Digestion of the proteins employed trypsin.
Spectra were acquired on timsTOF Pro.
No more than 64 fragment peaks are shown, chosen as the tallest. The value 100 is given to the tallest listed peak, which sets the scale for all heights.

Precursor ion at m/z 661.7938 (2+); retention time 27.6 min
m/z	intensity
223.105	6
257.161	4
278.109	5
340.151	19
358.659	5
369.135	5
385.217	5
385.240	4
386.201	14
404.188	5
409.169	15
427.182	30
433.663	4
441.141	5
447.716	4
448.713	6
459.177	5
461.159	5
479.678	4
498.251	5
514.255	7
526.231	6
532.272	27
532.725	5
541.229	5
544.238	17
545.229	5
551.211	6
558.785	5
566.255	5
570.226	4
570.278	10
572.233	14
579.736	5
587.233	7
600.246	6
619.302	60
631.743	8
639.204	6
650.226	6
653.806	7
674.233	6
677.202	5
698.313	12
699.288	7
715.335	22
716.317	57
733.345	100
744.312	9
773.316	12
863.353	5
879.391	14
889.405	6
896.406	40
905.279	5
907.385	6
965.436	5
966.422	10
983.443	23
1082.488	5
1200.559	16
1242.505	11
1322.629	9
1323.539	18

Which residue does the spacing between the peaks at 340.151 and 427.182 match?
That is a gap of 87.031, so it matches serine (S) (residue mass 87.032).

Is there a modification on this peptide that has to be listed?
Yes. Modification list: cyclisation to pyroglutamate on the N-terminus.

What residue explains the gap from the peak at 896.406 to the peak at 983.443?
Peak-to-peak difference 87.037; matches serine (S), residue mass 87.032.

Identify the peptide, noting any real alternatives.
[-17.0265]-QIDSYNSEQQK - 0.99

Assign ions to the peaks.
m/z 733.345: y6
m/z 619.302: y5
m/z 716.317: y6-NH3
m/z 896.406: y7
m/z 427.182: b4
m/z 532.272: y4
m/z 983.443: y8
m/z 715.335: y6-H2O
m/z 340.151: b3
m/z 409.169: b4-H2O
m/z 386.201: y3-NH3
m/z 879.391: y7-NH3
m/z 572.233: b5-H2O
m/z 773.316: b7-H2O
m/z 966.422: y8-NH3
m/z 514.255: y4-H2O
m/z 448.713: y7++
m/z 965.436: y8-H2O
m/z 385.217: y3-H2O
m/z 541.229: y9-NH3++
m/z 358.659: y6-NH3++
m/z 257.161: y2-H2O

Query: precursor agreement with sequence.
By calculation the m/z is 661.7966, which means an error of -4.2 ppm.

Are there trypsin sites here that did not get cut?
No site was missed.

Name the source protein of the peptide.
Ig-like domain-containing protein (A0A8C2IUS7, Cyprinus carpio), residues 377 to 387 (other genes whose proteins hold it: 1).

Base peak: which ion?
The signal at m/z 733.345 corresponds to y6, namely the last 6 residues (NSEQQK), charge 1+.